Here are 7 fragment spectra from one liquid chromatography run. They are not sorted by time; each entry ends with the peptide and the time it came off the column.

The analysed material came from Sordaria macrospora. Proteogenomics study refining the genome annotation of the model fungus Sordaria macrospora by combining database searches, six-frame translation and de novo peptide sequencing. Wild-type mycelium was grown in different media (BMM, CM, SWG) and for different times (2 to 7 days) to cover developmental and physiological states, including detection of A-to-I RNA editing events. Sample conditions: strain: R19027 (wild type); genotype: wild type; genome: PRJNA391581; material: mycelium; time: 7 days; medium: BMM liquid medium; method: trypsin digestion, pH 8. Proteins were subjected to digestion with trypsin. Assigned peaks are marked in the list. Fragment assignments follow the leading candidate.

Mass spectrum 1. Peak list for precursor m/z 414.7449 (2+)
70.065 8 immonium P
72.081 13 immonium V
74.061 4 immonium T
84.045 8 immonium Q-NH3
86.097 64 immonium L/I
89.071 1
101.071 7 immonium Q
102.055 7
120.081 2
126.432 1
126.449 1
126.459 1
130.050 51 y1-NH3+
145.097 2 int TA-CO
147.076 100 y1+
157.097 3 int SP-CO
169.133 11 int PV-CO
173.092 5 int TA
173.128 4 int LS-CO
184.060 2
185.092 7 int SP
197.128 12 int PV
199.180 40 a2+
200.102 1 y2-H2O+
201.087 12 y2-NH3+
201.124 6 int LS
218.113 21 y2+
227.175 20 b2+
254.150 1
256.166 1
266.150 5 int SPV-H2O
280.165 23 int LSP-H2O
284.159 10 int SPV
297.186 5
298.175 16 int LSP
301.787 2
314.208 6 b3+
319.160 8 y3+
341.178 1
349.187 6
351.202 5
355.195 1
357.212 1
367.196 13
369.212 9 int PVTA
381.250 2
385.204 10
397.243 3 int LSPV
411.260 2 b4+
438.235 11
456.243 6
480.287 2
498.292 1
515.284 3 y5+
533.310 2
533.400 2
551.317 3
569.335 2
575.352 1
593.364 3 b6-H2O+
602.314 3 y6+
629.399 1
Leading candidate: ILSPVTAQ (99%)
tR = 40.2 min

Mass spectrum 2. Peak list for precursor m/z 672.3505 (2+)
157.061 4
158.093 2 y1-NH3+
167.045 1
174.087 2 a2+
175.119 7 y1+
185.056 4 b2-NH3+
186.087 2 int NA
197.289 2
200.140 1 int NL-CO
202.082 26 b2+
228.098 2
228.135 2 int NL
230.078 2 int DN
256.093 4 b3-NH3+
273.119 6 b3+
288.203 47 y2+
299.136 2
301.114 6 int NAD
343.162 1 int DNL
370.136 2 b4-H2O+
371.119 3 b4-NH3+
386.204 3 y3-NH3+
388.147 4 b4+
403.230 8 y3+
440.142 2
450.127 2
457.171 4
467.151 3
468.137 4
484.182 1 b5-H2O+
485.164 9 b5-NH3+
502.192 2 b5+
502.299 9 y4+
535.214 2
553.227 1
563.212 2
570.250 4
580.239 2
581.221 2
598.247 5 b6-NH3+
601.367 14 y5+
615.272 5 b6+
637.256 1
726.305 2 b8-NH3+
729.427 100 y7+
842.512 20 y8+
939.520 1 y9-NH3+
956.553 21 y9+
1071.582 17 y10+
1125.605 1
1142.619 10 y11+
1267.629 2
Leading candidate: SNADNLGAVVDLR (99%)
tR = 51.1 min

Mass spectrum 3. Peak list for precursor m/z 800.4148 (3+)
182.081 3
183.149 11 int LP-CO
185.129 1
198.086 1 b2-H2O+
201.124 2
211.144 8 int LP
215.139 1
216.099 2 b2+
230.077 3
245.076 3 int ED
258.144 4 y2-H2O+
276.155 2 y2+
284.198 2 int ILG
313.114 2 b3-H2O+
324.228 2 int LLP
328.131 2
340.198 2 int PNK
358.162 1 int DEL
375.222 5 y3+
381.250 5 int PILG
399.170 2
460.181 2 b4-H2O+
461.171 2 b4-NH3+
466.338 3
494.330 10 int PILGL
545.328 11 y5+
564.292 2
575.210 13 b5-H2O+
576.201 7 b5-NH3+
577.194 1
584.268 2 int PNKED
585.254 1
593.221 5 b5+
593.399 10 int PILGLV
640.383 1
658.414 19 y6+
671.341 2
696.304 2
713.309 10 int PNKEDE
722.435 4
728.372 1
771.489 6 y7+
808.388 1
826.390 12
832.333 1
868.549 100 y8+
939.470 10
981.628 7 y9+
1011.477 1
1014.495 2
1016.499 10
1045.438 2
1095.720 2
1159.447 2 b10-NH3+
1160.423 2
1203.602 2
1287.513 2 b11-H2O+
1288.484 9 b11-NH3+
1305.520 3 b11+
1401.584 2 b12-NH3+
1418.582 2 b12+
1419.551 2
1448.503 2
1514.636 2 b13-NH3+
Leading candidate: QSN[+0.9840]FDPNKEDELLPILGLVEK (95%)
tR = 92.2 min

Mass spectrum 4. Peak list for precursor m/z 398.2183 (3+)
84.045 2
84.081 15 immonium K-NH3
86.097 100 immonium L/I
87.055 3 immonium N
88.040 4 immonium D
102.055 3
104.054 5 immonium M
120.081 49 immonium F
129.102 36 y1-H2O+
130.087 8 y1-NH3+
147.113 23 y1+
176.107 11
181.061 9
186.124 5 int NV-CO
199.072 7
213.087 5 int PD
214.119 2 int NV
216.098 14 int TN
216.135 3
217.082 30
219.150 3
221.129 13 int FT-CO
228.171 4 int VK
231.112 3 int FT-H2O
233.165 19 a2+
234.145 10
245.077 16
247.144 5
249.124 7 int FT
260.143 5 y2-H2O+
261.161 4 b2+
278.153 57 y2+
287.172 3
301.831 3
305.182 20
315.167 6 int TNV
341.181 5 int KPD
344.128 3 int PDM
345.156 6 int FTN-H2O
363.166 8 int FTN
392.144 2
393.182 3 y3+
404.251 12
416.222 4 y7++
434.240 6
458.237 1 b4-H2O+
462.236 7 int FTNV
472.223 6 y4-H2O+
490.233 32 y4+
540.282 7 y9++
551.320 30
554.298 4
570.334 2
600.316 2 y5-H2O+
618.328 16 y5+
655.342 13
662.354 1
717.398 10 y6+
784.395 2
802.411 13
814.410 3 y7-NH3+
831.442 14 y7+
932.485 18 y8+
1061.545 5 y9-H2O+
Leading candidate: IFTNVKPDMK (99%)
tR = 24.5 min

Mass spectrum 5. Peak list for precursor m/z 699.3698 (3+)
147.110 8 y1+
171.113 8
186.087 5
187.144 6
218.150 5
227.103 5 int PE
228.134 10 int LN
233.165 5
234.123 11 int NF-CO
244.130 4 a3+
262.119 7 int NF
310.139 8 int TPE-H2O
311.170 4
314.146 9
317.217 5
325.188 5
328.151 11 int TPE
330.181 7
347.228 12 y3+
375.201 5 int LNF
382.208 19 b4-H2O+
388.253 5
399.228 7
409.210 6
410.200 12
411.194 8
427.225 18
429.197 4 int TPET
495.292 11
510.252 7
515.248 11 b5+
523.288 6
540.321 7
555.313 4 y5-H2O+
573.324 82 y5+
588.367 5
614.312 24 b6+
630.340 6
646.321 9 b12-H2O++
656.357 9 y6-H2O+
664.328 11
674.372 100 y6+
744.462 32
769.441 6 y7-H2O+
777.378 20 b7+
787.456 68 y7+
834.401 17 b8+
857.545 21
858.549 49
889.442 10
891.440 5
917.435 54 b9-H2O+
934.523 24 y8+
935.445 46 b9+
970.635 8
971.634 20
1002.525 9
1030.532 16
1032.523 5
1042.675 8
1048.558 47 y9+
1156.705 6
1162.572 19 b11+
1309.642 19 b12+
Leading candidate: N[+0.9840]GVKDVYGTLNFITPETVK (98%)
tR = 72.1 min

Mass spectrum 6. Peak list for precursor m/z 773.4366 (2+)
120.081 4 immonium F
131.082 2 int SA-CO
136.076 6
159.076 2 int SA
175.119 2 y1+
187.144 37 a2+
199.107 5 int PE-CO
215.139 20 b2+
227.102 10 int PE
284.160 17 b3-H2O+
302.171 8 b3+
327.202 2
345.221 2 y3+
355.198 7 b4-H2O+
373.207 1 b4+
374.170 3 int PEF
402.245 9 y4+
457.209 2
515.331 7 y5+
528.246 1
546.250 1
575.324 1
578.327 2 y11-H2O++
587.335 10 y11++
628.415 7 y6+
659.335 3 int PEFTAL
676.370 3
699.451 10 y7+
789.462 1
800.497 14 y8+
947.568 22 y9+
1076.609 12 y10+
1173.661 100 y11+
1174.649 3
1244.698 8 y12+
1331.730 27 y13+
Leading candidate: TLSAPEFTALIGGLR (99%)
tR = 86.2 min

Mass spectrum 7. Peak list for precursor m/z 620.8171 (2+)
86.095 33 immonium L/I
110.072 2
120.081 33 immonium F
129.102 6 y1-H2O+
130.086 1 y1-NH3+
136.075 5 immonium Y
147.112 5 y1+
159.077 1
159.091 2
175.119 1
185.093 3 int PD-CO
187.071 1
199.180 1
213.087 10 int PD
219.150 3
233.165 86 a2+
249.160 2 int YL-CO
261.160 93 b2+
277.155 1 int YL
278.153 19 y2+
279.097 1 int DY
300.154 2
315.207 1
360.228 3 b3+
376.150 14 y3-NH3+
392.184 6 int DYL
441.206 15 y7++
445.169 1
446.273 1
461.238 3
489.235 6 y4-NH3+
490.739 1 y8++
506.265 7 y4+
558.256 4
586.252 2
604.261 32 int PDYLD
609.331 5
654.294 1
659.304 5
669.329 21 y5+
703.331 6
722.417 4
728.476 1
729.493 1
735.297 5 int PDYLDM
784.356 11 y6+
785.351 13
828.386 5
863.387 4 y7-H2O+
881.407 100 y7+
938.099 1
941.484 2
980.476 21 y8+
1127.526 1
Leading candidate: LFVPDYLDMK (99%)
tR = 71.9 min